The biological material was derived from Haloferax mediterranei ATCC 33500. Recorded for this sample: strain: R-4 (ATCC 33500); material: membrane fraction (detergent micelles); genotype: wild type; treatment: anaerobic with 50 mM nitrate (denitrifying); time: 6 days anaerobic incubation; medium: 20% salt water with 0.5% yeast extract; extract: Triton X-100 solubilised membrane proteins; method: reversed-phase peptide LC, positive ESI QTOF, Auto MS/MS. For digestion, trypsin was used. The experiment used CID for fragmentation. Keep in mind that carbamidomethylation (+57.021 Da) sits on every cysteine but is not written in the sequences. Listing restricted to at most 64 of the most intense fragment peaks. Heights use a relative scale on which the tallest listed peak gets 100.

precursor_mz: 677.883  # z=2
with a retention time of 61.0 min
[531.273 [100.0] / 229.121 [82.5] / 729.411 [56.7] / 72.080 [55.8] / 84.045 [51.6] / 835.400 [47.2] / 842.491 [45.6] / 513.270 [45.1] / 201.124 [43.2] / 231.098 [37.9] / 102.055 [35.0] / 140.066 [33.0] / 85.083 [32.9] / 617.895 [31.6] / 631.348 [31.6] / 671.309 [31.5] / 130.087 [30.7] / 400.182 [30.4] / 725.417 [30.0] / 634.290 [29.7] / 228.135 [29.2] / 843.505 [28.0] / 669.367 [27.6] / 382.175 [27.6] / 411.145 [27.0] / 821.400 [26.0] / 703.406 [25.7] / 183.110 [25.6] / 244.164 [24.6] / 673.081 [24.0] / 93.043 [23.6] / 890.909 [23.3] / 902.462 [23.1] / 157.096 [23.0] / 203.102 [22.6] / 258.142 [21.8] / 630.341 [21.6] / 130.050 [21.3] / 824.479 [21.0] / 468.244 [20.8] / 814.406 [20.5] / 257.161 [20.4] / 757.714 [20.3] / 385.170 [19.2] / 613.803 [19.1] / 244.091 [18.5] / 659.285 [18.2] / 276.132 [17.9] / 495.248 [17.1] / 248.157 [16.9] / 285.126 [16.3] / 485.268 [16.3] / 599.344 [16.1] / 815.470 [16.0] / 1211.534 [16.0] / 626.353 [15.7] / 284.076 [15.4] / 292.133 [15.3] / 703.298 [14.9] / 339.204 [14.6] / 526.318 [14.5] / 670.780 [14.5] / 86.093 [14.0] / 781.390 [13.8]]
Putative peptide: VGAGDIIVVPADTK
Probability: 0.99
Molecular formula: C60H103N15O20
Calculated mass: 1353.7504 Da
Backbone bonds with an ion: 8 of 13
Protein match: Conserved protein, contains double-stranded beta-helix domain (HFX_5143, I3R9R7)
Position in protein: 70-83
Species: Haloferax mediterranei
Order not fixed by the main ion series: V1-G2, G4-D5, P10-D12, T13-K14
Peak labels:
| m/z | ion |
|---|---|
| 72.08 | immonium V |
| 86.09 | immonium L/I |
| 130.09 | y1-NH3 |
| 157.10 | b2 |
| 228.14 | b3 |
| 244.09 | internal AGD |
| 248.16 | y2 |
| 382.18 | b5-H2O |
| 385.17 | internal PADT |
| 400.18 | b5 |
| 485.27 | a6 |
| 495.25 | b6-H2O |
| 513.27 | b6 |
| 531.27 | y5 |
| 626.35 | b7 |
| 630.34 | y6 |
| 669.37 | p-NH3++ |
| 725.42 | b8 |
| 729.41 | y7 |
| 824.48 | b9 |
| 842.49 | y8 |